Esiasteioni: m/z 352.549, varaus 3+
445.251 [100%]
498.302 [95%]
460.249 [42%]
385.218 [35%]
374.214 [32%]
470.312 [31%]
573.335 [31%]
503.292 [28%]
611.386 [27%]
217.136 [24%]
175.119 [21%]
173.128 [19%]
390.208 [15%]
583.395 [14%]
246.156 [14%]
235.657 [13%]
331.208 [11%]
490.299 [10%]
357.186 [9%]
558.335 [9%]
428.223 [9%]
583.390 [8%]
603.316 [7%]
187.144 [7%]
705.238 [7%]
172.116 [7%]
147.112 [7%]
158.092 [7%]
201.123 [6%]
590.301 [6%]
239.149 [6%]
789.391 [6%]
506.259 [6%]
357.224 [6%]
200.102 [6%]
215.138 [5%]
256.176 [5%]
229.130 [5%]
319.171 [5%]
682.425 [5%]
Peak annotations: y1 at 175.119, y2 at 246.156, y3 at 374.214, y4 at 445.251, y5 at 558.335, b2 at 256.176, b3 at 385.218, b4 at 498.302, b5 at 611.386, b6 at 682.425, y1-NH3 at 158.092, y2-NH3 at 229.130, y3-NH3 at 357.186, y4-NH3 at 428.223, b2-NH3 at 239.149, a3 at 357.224, a5 at 583.390, internal-AQ at 200.102
Best hit: VRELIAQAR
Certainty: firm
Monoisotopic mass: 1054.6247 Da | Intensity explained: 56% | Bond coverage: 7 of 8 | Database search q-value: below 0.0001 | Residues the ladder does not order: V1-R2

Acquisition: Source species: Homo sapiens. Sample conditions: material: kidney glomeruli (laser-microdissected, FFPE biopsy); clinical group: membranous nephropathy. The protease used was trypsin. Instrument: Q Exactive.